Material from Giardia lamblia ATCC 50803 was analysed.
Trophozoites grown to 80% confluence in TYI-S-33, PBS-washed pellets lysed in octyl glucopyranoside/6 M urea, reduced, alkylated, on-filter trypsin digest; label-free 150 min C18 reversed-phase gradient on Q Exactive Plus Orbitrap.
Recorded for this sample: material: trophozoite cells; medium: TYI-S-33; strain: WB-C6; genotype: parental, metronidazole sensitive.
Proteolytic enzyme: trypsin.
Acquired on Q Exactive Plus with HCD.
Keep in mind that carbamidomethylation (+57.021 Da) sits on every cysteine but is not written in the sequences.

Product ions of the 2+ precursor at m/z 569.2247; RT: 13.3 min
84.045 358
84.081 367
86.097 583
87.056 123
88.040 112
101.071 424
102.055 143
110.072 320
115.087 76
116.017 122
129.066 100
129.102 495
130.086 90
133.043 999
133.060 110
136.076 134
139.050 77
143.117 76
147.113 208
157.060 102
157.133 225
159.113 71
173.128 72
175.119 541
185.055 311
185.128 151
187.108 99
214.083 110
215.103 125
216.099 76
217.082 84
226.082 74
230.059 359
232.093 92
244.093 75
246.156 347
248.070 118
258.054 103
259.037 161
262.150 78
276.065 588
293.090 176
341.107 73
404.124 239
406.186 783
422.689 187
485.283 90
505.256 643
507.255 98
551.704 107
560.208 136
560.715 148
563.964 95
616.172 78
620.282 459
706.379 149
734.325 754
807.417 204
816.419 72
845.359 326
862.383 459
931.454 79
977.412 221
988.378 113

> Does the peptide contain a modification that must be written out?
No, nothing to report.

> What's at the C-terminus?
Arginine (R)

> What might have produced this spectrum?
CDQNDVCAR
Match confidence: confident

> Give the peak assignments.
84.045 (Imm-Q-NH3), 87.056 (Imm-N), 88.040 (Imm-D), 101.071 (Imm-Q), 133.043 (a1), 175.119 (y1), 187.108 (internal DV-CO), 215.103 (internal DV), 216.099 (internal DQ-CO), 244.093 (internal DQ), 246.156 (y2), 248.070 (a2), 258.054 (b2-H2O), 276.065 (b2), 404.124 (b3), 406.186 (y3), 422.689 (y7-H2O^2+), 505.256 (y4), 560.715 (prec-NH3^2+), 616.172 (b5-NH3), 620.282 (y5), 734.325 (y6), 845.359 (y7-NH3), 862.383 (y7), 977.412 (y8)